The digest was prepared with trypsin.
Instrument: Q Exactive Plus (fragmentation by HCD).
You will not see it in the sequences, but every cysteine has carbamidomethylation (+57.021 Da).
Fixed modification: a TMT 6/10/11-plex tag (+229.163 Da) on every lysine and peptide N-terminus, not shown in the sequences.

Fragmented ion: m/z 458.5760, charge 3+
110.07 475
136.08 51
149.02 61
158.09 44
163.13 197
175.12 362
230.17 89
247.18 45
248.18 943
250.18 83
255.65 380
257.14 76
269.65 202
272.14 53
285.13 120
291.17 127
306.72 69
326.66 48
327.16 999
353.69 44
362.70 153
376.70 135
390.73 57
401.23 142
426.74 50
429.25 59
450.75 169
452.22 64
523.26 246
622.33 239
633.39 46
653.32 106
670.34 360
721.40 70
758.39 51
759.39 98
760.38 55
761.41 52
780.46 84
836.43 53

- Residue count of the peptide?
  Peptide length = 10 residues.

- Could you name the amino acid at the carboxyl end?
  Arginine [R].

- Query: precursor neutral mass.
  Neutral mass: 1372.706 Da; formula: (m/z − 1.00728) × 3.

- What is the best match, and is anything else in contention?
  {"NGHDVVAYNR": 0.99}

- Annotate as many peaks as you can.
  110.07 imm. H
136.08 imm. Y
158.09 y1-NH3
175.12 y1
230.17 intact tag
269.65 b3 2+
272.14 y2-NH3
327.16 b4 2+
376.70 b5 2+
401.23 b2
452.22 y3
523.26 y4
622.33 y5
653.32 b4
721.40 y6
836.43 y7

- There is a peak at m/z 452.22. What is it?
  m/z: 452.22 | Ion: y3 | Description: the last 3 residues (YNR), charge 1+

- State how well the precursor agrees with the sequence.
  Using the theoretical m/z of 458.5756, one obtains an error of +0.8 ppm.